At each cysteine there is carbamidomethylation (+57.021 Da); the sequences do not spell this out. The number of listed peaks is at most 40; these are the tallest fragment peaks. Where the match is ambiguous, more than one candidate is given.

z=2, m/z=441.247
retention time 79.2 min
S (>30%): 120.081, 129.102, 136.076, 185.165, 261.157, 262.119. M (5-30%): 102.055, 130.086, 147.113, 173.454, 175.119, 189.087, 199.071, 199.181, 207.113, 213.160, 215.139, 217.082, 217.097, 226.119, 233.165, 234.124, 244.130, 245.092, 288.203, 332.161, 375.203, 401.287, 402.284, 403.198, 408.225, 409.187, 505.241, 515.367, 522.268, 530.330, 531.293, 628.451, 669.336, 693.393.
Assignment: VLFNFNK
Probability correct: 99%
Molecular formula: C43H64N10O10
Theoretical neutral mass: 880.4807 Da
Backbone bonds with an ion: 5 of 6
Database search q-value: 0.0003
Protein: inorganic diphosphatase (HMPREF0397_1038, D5RCV3)
Location: 253-259
Organism: Fusobacterium nucleatum
Order not shown by the fragments: V1-L2
Fragment matches: 147.113 y1, 261.157 y2, 408.225 y3, 522.268 y4, 669.336 y5, 213.160 b2, 129.102 y1-H2O, 130.086 y1-NH3, 244.130 y2-NH3, 505.241 y4-NH3, 185.165 a2, 234.124 internal FN-CO, 262.119 internal FN, 375.203 internal LFN, 409.187 internal FNF, 120.081 F immonium

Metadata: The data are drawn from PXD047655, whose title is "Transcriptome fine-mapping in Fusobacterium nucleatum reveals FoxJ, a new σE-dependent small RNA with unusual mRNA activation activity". Sample source (organism): Fusobacterium nucleatum subsp. nucleatum ATCC 23726. The sample: strain: ATCC 23726; material: cells; genome: NZ_CP028109.1. Proteolysis: trypsin. How were the spectra acquired? On Orbitrap Fusion, using HCD.